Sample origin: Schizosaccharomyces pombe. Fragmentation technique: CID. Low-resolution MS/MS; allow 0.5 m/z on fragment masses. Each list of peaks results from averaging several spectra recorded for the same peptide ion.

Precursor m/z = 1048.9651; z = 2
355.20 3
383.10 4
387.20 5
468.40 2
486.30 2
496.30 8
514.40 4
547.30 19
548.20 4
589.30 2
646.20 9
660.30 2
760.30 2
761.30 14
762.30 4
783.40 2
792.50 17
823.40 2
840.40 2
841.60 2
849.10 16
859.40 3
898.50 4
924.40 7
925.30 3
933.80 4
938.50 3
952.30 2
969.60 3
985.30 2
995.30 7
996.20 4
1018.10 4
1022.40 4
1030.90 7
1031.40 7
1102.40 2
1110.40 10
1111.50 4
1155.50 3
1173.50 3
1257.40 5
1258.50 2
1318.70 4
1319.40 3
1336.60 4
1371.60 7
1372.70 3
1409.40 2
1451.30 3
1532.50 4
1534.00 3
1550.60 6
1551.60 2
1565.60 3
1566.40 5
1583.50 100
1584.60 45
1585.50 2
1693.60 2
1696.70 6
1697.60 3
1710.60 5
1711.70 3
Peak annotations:
383.10 b4-H2O
387.20 y3
486.30 a5
496.30 b5-H2O
514.40 b5
547.30 y4
548.20 y4 isotope
646.20 y5
761.30 y6
762.30 y6 isotope
792.50 y13 2+
823.40 b8-NH3
840.40 b8
849.10 y14 2+
924.40 y7
925.30 y7 isotope
969.60 b9-H2O
995.30 y8
996.20 y8 isotope
1102.40 b10
1110.40 y9
1111.50 y9 isotope
1155.50 b11-H2O
1173.50 b11
1257.40 y10
1258.50 y10 isotope
1318.70 b12-H2O
1319.40 b12-NH3
1336.60 b12
1371.60 y11
1372.70 y11 isotope
1550.60 b14
1551.60 b14 isotope
1565.60 y13-H2O
1583.50 y13
1584.60 y13 isotope
1693.60 b15-NH3
1696.70 y14
1697.60 y14 isotope
1710.60 b15
1711.70 b15 isotope
Peptide candidates: {"ETGLLPDNFDAYDVC[Carbamidomethyl]PDR": "99%"}
Explained intensity: 83%; Cleavages seen: 11 of 17; Species: Schizosaccharomyces pombe